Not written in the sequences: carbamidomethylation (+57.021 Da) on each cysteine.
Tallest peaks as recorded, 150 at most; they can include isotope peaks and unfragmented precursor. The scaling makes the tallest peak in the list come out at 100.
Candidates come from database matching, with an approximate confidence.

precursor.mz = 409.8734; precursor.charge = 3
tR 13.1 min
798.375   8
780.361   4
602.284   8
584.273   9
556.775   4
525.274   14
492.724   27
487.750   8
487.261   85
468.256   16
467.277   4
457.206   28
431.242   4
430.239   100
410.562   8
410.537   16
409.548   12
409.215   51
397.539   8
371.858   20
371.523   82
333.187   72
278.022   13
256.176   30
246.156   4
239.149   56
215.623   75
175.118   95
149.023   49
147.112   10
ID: VRPDGTDGPSAR
How sure: 0.99
Intensity explained: 63%
Order not fixed by the main ion series: V1-R2, P3-D4
Assignments: 175.118: y_1, 246.156: y_2, 333.187: y_3, 430.239: y_4, 215.623: y_4^2, 487.261: y_5, 602.284: y_6, 256.176: b_2, 468.256: b_4, 525.274: b_5, 798.375: b_8, 584.273: y_6-H2O, 239.149: b_2-NH3, 780.361: b_8-H2O, 431.242: y_4 M+1

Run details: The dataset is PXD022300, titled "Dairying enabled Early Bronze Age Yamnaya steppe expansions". Conditions of this sample: organism: Homo sapiens; material: dental calculus (ancient). Enzyme used for proteolysis: trypsin. Instrument of acquisition: Q Exactive HF.